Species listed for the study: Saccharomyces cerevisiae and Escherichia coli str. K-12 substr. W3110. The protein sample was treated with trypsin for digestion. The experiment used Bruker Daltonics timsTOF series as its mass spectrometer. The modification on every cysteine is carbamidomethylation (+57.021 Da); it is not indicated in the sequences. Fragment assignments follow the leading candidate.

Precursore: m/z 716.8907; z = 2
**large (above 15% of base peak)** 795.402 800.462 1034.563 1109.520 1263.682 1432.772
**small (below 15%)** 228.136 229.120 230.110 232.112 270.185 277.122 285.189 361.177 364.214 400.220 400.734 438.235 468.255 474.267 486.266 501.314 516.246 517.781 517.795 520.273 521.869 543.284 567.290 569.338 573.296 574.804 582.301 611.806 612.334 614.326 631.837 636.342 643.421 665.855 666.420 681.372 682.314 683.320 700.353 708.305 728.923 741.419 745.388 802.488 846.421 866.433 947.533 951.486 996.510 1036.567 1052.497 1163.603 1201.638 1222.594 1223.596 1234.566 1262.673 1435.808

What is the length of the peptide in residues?
It has 13 residues.

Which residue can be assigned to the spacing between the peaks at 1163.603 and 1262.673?
Delta = 99.070; match: valine (V) (residue mass 99.068).

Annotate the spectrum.
361.18 → y3 +EGR
474.27 → y4 +I
800.46 → y7 +PTK
400.73 → y7^2
947.53 → y8 +F
1034.56 → y9 +S
517.78 → y9^2
1163.60 → y10 +E
582.30 → y10^2
1262.67 → y11 +V
631.84 → y11^2
681.37 → y12^2 +V
270.19 → b3 +AVV
1201.64 → b11
573.30 → y10-H2O^2
1432.77 → precursor

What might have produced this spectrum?
AVVESFPTKIEGR, near certain, 99%